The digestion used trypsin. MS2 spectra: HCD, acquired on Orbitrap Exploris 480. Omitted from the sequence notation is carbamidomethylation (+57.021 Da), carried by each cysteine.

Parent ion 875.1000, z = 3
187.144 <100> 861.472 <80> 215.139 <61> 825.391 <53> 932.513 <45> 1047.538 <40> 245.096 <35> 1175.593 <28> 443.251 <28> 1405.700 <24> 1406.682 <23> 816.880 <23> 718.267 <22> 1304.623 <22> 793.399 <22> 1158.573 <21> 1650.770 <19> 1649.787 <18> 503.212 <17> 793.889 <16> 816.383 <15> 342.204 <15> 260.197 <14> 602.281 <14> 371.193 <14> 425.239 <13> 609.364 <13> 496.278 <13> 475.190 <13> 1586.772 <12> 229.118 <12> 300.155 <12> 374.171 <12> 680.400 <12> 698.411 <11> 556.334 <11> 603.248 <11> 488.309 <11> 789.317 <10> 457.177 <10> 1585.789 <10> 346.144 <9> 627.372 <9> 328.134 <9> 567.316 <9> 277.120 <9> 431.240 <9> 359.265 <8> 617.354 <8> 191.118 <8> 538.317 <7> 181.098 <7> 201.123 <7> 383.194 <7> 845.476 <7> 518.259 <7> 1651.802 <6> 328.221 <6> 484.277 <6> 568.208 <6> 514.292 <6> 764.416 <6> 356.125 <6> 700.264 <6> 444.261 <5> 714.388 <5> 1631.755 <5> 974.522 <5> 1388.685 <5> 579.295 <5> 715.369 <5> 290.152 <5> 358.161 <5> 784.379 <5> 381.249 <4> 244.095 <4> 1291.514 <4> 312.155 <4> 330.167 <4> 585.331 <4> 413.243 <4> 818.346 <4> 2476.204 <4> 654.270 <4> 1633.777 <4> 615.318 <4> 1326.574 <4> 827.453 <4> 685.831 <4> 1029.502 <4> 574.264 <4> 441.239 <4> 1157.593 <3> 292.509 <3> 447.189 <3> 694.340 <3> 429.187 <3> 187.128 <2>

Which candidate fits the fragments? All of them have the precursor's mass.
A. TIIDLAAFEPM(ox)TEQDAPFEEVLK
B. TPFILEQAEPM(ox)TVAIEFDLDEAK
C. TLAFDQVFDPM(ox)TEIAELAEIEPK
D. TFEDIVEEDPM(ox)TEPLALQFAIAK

A = TIIDLAAFEPM(ox)TEQDAPFEEVLK. Matched b and y ions stand at 22 for A, 0 for B, 3 for C and 0 for D.

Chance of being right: 0.99
Labelled peaks: {"260.20": "y2", "359.27": "y3", "488.31": "y4", "617.35": "y5", "764.42": "y6", "861.47": "y7", "431.24": "y7++", "932.51": "y8", "1047.54": "y9", "1175.59": "y10", "1304.62": "y11", "1405.70": "y12", "1649.79": "y14", "825.39": "y14++", "215.14": "b2", "328.22": "b3", "443.25": "b4", "556.33": "b5", "627.37": "b6", "698.41": "b7", "845.48": "b8", "974.52": "b9", "1157.59": "y10-H2O", "1158.57": "y10-NH3", "579.30": "y10-H2O++", "694.34": "y12-H2O++", "1631.76": "y14-H2O", "816.38": "y14-H2O++", "816.88": "y14-NH3++", "425.24": "b4-H2O", "609.36": "b6-H2O", "680.40": "b7-H2O", "187.14": "a2", "201.12": "internal-ID-CO", "229.12": "internal-ID", "244.10": "internal-QD", "245.10": "internal-PM(ox)", "277.12": "internal-FE", "290.15": "internal-AAF", "300.16": "internal-DLA", "328.13": "internal-PM(ox)T-H2O", "342.20": "internal-IID", "346.14": "internal-PM(ox)T", "358.16": "internal-EEV", "371.19": "internal-DLAA", "374.17": "internal-FEP", "413.24": "internal-IDLA", "475.19": "internal-EPM(ox)T", "503.21": "internal-PFEE", "602.28": "internal-PFEEV", "603.25": "internal-PM(ox)TEQ", "715.37": "internal-PFEEVL", "718.27": "internal-PM(ox)TEQD"}